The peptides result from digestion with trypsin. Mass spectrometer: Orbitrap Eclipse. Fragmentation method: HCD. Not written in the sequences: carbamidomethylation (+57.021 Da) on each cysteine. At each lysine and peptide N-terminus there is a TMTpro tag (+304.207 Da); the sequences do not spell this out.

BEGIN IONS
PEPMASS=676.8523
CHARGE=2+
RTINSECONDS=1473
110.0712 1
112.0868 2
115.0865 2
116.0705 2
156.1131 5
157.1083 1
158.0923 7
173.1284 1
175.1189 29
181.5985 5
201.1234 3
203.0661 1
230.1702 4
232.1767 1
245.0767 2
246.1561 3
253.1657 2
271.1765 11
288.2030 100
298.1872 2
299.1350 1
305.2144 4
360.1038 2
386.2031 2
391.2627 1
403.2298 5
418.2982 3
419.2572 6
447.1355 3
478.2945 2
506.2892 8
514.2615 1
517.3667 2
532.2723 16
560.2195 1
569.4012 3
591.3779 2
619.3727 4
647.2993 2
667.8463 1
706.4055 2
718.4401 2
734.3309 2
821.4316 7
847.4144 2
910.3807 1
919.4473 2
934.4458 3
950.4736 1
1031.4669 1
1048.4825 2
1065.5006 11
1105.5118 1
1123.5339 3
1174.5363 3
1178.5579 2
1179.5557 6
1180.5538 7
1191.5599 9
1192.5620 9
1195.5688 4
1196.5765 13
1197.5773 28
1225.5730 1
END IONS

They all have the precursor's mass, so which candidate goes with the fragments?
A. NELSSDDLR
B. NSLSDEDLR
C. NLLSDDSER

Candidate B: NSLSDEDLR. b and y ion matches: 7 for A, 15 for B and 3 for C.

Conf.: confident, 99%
Annotated peaks: y1 175.12; y2 288.20; y3 403.23; y4 532.27; y5 647.30; y6 734.33; y7 847.41; y8 934.45; b1 419.26; b2 506.29; b3 619.37; b4 706.41; b5 821.43; b6 950.47; b7 1065.50; y1-18 157.11; y1-17 158.09; y2-17 271.18; y3-17 386.20; y4-18 514.26; b7-17 1048.48; a1 391.26; a2 478.29; a3 591.38; prec-18^2 667.85; SL-28 internal 173.13; SL internal 201.12; SD internal 203.07; DE internal 245.08; DED internal 360.10; SDED internal 447.14; immonium R-17 112.09; whole tag 305.21